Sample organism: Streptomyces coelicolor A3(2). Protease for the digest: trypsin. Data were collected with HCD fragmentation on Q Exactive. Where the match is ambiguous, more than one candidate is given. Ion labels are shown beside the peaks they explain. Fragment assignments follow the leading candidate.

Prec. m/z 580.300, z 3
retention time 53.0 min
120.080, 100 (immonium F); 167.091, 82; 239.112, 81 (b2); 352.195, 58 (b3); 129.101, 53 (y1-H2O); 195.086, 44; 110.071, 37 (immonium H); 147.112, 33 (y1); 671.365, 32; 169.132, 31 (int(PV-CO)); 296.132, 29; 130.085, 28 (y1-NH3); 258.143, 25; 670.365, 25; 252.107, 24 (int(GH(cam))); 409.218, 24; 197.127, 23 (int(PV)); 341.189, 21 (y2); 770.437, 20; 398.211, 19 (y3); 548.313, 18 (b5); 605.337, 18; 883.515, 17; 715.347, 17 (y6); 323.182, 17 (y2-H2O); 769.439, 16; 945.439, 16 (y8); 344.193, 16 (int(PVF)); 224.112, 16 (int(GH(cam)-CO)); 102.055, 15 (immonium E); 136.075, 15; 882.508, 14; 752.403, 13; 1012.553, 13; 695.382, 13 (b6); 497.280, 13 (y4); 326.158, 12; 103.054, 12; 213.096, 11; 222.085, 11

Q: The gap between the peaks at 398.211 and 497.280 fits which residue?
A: It works out to 99.069, which fits valine (V) (residue mass 99.068).

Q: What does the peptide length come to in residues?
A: Peptide length = 15 residues.

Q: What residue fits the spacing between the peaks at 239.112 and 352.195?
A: The gap is 113.083, which matches leucine or isoleucine (L/I), residue mass 113.084.

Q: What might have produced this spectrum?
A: THIPVFVTESMVGH(cam)K, 90%

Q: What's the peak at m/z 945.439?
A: m/z 945.439, ion y8, the last 8 residues (TESMVGHK), charge 1+.

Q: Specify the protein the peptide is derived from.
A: Small ribosomal subunit protein uS19 (rpsS, Q9L0D6), residues 56 to 70.

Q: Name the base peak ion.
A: That's immonium F at m/z 120.080, in other words the immonium ion of phenylalanine.